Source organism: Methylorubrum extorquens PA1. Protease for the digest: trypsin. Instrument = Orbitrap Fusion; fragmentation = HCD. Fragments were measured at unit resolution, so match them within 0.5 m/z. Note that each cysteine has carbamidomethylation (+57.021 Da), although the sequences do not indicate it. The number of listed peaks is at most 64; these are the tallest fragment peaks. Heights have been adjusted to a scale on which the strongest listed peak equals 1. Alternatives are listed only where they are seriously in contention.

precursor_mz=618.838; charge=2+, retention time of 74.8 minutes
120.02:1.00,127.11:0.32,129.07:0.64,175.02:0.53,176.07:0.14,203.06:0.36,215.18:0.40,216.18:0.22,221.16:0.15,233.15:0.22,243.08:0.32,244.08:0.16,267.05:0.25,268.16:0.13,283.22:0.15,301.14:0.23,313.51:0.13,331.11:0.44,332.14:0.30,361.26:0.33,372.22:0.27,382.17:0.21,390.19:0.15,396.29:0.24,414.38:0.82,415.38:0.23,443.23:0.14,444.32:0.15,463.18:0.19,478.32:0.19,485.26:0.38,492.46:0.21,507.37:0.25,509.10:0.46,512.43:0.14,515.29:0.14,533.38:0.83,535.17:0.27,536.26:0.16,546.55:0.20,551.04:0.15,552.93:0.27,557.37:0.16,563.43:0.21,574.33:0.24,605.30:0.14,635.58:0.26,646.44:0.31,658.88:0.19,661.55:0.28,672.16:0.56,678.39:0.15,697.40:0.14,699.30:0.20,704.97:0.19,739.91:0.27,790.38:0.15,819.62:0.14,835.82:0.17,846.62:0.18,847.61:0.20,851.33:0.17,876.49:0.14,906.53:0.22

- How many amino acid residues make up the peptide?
  Number of residues: 11.

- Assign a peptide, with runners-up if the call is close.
  AMQFLIGDKLT
Reliability: 0.99

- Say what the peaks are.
  a2 = 175.02, b2 = 203.06, y2-H2O = 215.18, y2 = 233.15, b3 = 331.11, y3 = 361.26, b4 = 478.32, y5-H2O = 515.29, y5 = 533.38, b5-NH3 or y10-H2O++ = 574.33, y6 = 646.44, b8 = 876.49, y8 = 906.53

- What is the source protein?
  YcjX family protein (KEC54_10125, A0AAX3WK01), residues 472 to 482 (other genes whose proteins hold it: 2).

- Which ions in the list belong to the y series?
  y2, y3, y5, y6 and y8.